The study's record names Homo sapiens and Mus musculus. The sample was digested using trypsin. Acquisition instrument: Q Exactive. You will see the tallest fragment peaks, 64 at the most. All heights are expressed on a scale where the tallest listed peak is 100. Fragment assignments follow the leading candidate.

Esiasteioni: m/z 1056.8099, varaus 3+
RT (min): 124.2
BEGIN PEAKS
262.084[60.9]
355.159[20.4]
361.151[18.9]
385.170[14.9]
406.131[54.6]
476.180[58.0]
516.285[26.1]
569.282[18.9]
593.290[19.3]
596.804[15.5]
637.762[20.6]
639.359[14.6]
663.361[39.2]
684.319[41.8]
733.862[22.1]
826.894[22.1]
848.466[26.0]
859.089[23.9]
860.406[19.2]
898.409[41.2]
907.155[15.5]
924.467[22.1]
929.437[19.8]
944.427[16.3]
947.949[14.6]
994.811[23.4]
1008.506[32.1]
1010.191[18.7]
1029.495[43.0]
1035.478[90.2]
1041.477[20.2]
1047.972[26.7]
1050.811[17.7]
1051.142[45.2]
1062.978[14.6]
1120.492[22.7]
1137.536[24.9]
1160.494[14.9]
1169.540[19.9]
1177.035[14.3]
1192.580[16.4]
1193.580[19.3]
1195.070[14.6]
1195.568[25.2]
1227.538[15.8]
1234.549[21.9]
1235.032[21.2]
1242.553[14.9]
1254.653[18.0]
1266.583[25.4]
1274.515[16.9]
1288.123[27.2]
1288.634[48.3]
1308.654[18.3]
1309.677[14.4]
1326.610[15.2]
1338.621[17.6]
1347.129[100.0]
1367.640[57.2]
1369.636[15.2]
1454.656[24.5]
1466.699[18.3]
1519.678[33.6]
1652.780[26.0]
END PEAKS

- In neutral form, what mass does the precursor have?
  3167.408 Da, which is the difference m/z − 1.00728 multiplied by 3.

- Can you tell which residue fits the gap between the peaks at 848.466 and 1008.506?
  The gap amounts to 160.040; the matching residue is cysteine (C) with carbamidomethylation at residue mass 160.031.

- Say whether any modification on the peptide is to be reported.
  Yes, report oxidation on M2 and carbamidomethylation on C20.

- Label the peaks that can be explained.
  262.08 is b2+; 361.15 is b3+; 476.18 is b4+; 516.29 is y5+; 569.28 is y10++; 637.76 is b11++; 663.36 is y6+; 684.32 is y12++; 733.86 is y13++; 826.89 is y15++; 848.47 is y8+; 929.44 is b8+; 947.95 is y17++; 1008.51 is y9+; 1035.48 is parent-CH4SO+++; 1050.81 is parent-H2O+++; 1051.14 is parent-NH3+++; 1062.98 is y19++; 1120.49 is y20++; 1137.54 is y10+; 1177.04 is y21++; 1234.55 is y22++; 1266.58 is y11+; 1274.52 is b11+; 1338.62 is y24-NH3++; 1347.13 is y24++; 1367.64 is y12+; 1466.70 is y13+; 1652.78 is y15+

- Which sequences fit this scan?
  1. NM[+15.9949]VDPKDIDDDLEGEVTEEC[+57.0215]GKFGAVNR, 99%

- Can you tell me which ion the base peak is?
  The peak at m/z 1347.129 comes from y24++, that is, the last 24 residues (PKDIDDDLEGEVTEECGKFGAVNR), charge 2+.

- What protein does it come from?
  Poly(U)-binding-splicing factor PUF60 (PUF60, Q9UHX1, Homo sapiens), residues 468 to 495; it is shared, with other genes numbering 1.

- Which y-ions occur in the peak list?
  y5, y6, y8, y9, y10, y11, y12, y13, y15, y17, y19, y20, y21, y22 and y24.